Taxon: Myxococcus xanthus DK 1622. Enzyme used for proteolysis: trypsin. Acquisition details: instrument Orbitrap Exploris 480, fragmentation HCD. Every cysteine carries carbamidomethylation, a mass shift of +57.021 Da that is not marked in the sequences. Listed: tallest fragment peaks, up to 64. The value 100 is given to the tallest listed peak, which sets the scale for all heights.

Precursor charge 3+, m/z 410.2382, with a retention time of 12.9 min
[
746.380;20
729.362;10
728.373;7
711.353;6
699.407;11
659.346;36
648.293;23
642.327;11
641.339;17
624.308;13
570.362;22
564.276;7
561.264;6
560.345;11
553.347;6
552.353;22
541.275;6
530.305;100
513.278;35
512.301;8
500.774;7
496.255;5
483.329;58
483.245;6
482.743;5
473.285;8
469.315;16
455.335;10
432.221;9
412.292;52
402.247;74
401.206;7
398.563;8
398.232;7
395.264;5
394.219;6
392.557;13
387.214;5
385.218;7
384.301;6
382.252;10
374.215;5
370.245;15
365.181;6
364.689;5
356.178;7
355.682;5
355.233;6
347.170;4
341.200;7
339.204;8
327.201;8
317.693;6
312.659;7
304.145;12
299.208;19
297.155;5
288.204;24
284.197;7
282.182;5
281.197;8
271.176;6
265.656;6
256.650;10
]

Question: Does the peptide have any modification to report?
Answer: No.

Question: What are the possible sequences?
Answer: KAVLASEQNLR
Confidence in the match: confident, 99%

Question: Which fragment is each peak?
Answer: {"y4++": 265.656, "y2-NH3": 271.176, "b3-H2O": 281.197, "b3-NH3": 282.182, "AVL internal": 284.197, "y2": 288.204, "b3": 299.208, "b7-H2O++": 341.200, "AVLA internal": 355.233, "y6-H2O++": 364.689, "y6-NH3++": 365.181, "a4": 384.301, "y3-NH3": 385.218, "b4-NH3": 395.264, "LASE internal": 401.206, "y3": 402.247, "b4": 412.292, "a5": 455.335, "b5": 483.329, "y4-NH3": 513.278, "y4": 530.305, "b6-H2O": 552.353, "b6": 570.362, "y5-H2O": 641.339, "y5-NH3": 642.327, "y5": 659.346, "b7": 699.407, "y6-H2O": 728.373, "y6": 746.380}
Probable co-eluting peptide: KAVAVLSEQER, 3+, precursor 410.57. Ions: b4 370.245, y3 432.221, b5 469.315, y4 561.264, y5 648.293